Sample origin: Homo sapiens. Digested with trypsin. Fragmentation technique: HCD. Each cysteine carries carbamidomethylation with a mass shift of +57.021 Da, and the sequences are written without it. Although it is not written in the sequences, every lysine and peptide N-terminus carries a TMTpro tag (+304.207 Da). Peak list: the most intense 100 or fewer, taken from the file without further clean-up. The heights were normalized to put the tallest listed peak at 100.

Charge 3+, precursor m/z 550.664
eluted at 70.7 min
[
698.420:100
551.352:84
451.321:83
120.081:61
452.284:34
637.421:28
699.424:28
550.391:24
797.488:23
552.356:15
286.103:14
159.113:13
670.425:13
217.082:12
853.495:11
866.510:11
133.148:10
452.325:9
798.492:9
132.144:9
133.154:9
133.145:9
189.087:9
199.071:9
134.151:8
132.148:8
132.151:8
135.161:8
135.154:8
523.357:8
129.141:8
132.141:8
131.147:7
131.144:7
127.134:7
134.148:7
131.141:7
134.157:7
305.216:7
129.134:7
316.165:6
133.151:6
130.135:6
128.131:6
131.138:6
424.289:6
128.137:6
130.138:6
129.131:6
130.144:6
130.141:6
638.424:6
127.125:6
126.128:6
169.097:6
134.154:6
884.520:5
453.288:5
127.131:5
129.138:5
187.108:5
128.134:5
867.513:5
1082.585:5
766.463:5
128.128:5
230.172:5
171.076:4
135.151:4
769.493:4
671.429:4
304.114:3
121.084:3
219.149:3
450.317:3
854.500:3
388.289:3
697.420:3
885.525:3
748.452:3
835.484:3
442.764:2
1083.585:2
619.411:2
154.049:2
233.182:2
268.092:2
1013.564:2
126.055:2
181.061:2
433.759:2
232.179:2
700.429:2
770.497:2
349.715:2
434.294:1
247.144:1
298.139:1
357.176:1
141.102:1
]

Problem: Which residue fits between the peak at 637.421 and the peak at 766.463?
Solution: The observed gap, 129.042, agrees with the residue mass of glutamate (E), 129.043.

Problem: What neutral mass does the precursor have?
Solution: It is 1648.970 Da, since (m/z − 1.00728) × 3 gives that value.

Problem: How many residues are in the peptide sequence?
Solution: The peptide has 9 residues.

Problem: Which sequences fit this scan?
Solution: FVFVSESVK - confident, 99%

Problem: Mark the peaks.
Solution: 698.420 [b3], 451.321 [y1], 120.081 [F immonium], 452.284 [b1], 637.421 [y3], 699.424 [b3 M+1], 797.488 [b4], 286.103 [internal-SES-H2O], 159.113 [internal-VS-CO], 670.425 [a3], 217.082 [internal-SE], 853.495 [y5], 866.510 [b5-H2O], 133.148 [tag reporter], 452.325 [y1 M+1], 798.492 [b4 M+1], 132.144 [tag reporter], 133.154 [tag reporter], 133.145 [tag reporter], 189.087 [internal-SE-CO], 199.071 [internal-SE-H2O], 134.151 [tag reporter], 132.148 [tag reporter], 132.151 [tag reporter], 135.161 [tag reporter], 135.154 [tag reporter], 523.357 [a2], 129.141 [tag reporter], 132.141 [tag reporter], 131.147 [tag reporter], 131.144 [tag reporter], 127.134 [tag reporter], 134.148 [tag reporter], 131.141 [tag reporter], 134.157 [tag reporter], 305.216 [intact tag], 129.134 [tag reporter], 133.151 [tag reporter], 130.135 [tag reporter], 128.131 [tag reporter], 131.138 [tag reporter], 424.289 [a1], 128.137 [tag reporter], 130.138 [tag reporter], 129.131 [tag reporter], 130.144 [tag reporter], 130.141 [tag reporter], 638.424 [y3 M+1], 127.125 [tag reporter], 126.128 [tag reporter], 169.097 [internal-VS-H2O], 134.154 [tag reporter], 884.520 [b5], 453.288 [b1 M+1], 127.131 [tag reporter], 129.138 [tag reporter], 187.108 [internal-VS], 128.134 [tag reporter], 867.513 [b5-H2O M+1], 1082.585 [b7-H2O], 766.463 [y4], 128.128 [tag reporter], 135.151 [tag reporter], 769.493 [a4], 671.429 [a3 M+1], 304.114 [internal-SES], 121.084 [F immonium M+1], 219.149 [internal-VF-CO], 854.500 [y5 M+1], 885.525 [b5 M+1], 748.452 [y4-H2O], 835.484 [y5-H2O], 1083.585 [b7-H2O M+1], 619.411 [y3-H2O], 1013.564 [b6], 700.429 [b3 M+2], 770.497 [a4 M+1], 434.294 [y1-NH3], 247.144 [internal-VF]

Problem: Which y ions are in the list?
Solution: y1, y3, y4 and y5.

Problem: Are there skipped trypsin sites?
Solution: It has none.

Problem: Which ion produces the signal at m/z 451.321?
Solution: That's y1 at m/z 451.321, in other words the last residue (K), charge 1+.

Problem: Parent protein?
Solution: RANBP2-like and GRIP domain-containing protein 5/6 (RGPD5, Q99666), residues 1538 to 1546 (not unique: other genes encoding it, 1).